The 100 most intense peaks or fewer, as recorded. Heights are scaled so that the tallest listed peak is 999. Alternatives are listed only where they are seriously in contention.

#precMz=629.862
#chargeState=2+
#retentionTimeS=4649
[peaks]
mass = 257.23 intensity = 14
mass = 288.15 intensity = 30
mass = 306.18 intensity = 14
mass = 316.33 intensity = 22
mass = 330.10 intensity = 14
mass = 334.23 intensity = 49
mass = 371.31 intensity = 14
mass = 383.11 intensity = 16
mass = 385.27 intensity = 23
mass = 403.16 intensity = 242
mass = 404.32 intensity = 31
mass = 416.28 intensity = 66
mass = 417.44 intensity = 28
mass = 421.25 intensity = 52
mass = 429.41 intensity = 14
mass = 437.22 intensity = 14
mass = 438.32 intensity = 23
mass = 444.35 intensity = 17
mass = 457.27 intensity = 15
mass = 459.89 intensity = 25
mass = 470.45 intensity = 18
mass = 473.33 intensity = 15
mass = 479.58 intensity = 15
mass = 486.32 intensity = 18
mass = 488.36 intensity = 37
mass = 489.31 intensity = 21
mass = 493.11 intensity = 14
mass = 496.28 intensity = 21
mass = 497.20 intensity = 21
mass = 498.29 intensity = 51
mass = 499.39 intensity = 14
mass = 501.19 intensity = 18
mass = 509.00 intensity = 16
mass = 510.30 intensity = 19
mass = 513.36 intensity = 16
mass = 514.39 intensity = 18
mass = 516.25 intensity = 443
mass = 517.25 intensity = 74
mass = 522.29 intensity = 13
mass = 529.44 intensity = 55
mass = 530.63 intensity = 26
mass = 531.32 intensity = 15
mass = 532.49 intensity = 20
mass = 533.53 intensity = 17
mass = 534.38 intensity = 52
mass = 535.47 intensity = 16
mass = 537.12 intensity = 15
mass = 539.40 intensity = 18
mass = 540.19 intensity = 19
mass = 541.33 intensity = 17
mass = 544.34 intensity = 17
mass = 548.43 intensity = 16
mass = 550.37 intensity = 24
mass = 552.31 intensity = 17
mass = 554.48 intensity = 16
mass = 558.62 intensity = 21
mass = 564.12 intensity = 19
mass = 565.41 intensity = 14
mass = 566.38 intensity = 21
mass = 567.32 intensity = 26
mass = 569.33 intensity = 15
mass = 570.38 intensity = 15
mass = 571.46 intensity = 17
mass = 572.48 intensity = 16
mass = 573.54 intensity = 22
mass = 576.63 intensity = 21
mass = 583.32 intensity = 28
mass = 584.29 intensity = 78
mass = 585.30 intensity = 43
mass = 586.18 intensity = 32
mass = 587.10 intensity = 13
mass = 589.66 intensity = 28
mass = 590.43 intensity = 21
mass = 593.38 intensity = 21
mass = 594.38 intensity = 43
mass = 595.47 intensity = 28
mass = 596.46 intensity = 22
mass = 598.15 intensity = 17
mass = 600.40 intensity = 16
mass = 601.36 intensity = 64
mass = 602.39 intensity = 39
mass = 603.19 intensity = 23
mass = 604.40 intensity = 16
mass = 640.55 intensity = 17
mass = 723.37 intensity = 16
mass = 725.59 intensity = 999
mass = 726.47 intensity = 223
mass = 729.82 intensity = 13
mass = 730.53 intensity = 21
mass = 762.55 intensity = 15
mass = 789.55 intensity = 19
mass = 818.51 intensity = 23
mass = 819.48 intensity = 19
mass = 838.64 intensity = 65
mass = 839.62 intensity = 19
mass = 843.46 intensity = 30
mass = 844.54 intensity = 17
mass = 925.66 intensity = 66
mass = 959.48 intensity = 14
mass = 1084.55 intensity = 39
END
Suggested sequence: [Acetyl]-GSFSLPVLQLR [confident]
Modified residues: acetylation on the N-terminus
Molecular formula: C58H95N15O16
Monoisotopic mass: 1257.7081 Da
Share of listed intensity explained: 60%
Protein: Uncharacterized protein (TCDM_06367, V5BLD3)
Organism: Trypanosoma cruzi
Order not fixed by the main ion series: G1-F3, P6-V7, L10-R11
Peak identities: 288.15 is y2, 334.23 is b3, 403.16 is b4-H2O, 404.32 is b4-H2O isotope, 416.28 is y3, 421.25 is b4, 516.25 is b5-H2O, 517.25 is b5-H2O isotope, 529.44 is y4, 530.63 is y4 isotope, 534.38 is b5, 535.47 is b5 isotope, 725.59 is y6, 726.47 is y6 isotope, 730.53 is b7, 838.64 is y7, 839.62 is y7 isotope, 843.46 is b8, 844.54 is b8 isotope, 925.66 is y8

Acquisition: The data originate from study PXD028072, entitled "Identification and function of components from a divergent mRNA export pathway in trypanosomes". In terms of species, the sample is from Trypanosoma cruzi Dm28c. Experimental condition: strain: Dm28c; genotype: wild type. Cleavage enzyme: trypsin. Acquisition instrument: LTQ Orbitrap XL ETD. MS2 resolution: low (0.5 m/z tolerance).